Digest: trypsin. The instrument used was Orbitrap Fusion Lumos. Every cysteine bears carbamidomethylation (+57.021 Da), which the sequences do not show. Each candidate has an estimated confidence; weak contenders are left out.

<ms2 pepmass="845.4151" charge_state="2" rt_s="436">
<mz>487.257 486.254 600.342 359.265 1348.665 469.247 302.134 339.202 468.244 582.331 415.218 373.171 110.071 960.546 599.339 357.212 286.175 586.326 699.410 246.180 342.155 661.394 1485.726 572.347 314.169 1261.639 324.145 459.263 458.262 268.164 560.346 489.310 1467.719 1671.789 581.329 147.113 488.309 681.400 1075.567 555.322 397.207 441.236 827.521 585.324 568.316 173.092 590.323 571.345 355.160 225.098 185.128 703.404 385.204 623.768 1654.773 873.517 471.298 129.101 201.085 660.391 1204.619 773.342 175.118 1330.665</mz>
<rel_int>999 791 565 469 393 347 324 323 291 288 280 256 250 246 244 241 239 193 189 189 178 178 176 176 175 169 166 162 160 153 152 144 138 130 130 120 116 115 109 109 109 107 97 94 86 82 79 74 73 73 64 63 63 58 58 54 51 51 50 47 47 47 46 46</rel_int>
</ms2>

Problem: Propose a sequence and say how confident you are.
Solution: GFHSGEDSGLITTAAAR
Chance of being right: 99%

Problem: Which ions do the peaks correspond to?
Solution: 110.071 [immonium H], 175.118 [y1], 324.145 [b3-H2O], 342.155 [b3], 590.323 [y6], 703.404 [y7], 873.517 [y9], 960.546 [y10], 1075.567 [y11], 1204.619 [y12], 1261.639 [y13], 1330.665 [y14-H2O], 1348.665 [y14], 1467.719 [y15-H2O], 1485.726 [y15]